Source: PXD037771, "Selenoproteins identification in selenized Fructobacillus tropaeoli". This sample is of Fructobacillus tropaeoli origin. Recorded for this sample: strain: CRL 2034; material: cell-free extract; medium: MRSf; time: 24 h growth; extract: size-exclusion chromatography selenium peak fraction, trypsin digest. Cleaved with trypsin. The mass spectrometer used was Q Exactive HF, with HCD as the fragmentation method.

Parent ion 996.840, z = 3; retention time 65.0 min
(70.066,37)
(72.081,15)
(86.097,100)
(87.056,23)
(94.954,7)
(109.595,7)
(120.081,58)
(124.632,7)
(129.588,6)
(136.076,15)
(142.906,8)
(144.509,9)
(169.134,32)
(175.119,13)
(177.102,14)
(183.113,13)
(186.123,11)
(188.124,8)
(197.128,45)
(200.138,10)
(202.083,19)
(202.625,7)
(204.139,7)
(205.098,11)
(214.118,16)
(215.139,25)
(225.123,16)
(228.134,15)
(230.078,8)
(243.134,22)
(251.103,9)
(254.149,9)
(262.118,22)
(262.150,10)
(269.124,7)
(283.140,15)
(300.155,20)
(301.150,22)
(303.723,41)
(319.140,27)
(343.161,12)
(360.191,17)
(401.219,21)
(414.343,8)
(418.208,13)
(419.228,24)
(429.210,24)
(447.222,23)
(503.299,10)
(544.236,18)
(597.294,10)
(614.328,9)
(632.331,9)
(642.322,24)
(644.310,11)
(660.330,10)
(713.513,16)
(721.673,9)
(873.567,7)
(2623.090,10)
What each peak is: 70.066: Imm-P; 72.081: Imm-V; 86.097: Imm-L/I; 87.056: Imm-N; 120.081: Imm-F; 136.076: Imm-Y; 169.134: internal VP-CO; 175.119: y1; 177.102: internal GF-CO; 186.123: internal NV-CO; 188.124: y3++; 197.128: internal VP; 202.083: internal SN; 205.098: internal GF; 214.118: internal NV; 215.139: a2; 225.123: b2-H2O; 243.134: b2; 251.103: internal YS; 262.118: internal FN; 262.150: y2; 283.140: internal PNA; 300.155: b3; 301.150: internal NVS; 319.140: internal GFN; 360.191: internal PVY; 418.208: internal GFNV; 419.228: a4; 429.210: b4-H2O; 447.222: b4; 503.299: y4; 544.236: b5-NH3; 642.322: b6-H2O; 660.330: b6
Assignment: ELGFNVSNVPVYSPNAIAEHSM[Oxidation]IQLSR
Reliability: 90%
Molecular formula: C131H206N36O42S | Theoretical neutral mass: 2987.4811 Da | Explained intensity: 73% | Bond coverage: 8 of 26 | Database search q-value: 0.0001 | Source protein: D-lactate dehydrogenase (FTRO_0060350, A0A3F3HFV6) | Position in protein: 90-116 | Taxon: Fructobacillus tropaeoli | Neutral mass: 2987.498 Da | Stretches of unproven order: E1-L2, N5-V6, S7-I23